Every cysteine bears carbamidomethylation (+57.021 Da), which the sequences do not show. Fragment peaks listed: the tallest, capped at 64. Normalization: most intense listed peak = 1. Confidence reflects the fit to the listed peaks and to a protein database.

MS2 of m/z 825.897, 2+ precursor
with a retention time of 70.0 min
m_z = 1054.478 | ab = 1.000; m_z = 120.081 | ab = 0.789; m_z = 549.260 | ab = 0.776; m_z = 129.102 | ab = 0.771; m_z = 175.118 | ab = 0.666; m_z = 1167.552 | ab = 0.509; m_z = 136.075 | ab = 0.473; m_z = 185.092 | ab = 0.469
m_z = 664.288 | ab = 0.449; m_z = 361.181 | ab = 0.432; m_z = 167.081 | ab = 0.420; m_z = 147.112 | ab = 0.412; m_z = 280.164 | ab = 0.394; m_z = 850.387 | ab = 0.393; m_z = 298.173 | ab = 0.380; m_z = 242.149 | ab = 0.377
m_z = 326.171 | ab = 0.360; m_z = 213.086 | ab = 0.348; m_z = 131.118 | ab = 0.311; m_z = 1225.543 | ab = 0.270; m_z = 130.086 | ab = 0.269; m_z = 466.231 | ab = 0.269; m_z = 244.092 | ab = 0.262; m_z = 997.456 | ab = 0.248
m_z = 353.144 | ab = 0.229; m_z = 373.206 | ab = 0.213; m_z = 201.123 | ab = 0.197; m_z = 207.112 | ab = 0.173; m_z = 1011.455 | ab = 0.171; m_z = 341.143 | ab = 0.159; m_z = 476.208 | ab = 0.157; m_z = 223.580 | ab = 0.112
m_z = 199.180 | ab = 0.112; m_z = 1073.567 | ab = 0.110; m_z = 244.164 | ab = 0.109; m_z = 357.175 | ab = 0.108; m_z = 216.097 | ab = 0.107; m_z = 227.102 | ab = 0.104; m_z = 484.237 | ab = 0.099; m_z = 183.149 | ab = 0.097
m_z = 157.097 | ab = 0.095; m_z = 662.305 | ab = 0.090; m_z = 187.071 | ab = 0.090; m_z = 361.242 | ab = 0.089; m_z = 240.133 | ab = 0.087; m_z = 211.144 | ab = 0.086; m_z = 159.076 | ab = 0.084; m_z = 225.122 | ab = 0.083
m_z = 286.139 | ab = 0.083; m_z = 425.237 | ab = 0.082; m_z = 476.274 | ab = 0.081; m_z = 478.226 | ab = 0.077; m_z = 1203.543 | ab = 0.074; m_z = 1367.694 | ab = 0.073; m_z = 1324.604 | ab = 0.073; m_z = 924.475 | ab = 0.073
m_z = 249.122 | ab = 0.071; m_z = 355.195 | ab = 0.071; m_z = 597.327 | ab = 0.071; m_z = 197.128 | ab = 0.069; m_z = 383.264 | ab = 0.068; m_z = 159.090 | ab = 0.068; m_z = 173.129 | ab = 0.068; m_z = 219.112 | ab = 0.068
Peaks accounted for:
- 120.08: imm F
- 159.08: a2+
- 175.12: y1+
- 187.07: b2+
- 280.16: internal PSL-H2O
- 286.14: internal VN[+0.9840]A
- 298.17: internal PSL
- 353.14: b4-H2O+
- 466.23: b5-H2O+
- 478.23: y4+
- 484.24: b5+
- 549.26: y5+
- 597.33: b6+
- 664.29: y6+
- 850.39: y8+
- 997.46: y9+
- 1054.48: y10+
- 1167.55: y11+
- 1367.69: y13+
Proposed peptide: ADPSLLGFSVN[+0.9840]ASSER (0.99)
Monoisotopic mass: 1649.7897 Da
Share of listed intensity explained: 44%
Cleavages seen: 10 of 15
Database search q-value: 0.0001
Measured neutral mass: 1649.779 Da
Residues whose order the peaks leave open: A1-D2, S4-L5, S9-V10, S13-E15

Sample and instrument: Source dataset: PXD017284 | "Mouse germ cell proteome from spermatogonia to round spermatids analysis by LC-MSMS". The origin of the sample is Mus musculus. Experimental condition: material: male germ cells; fraction: fraction 1. Digest: trypsin. Acquired on Q Exactive HF with HCD.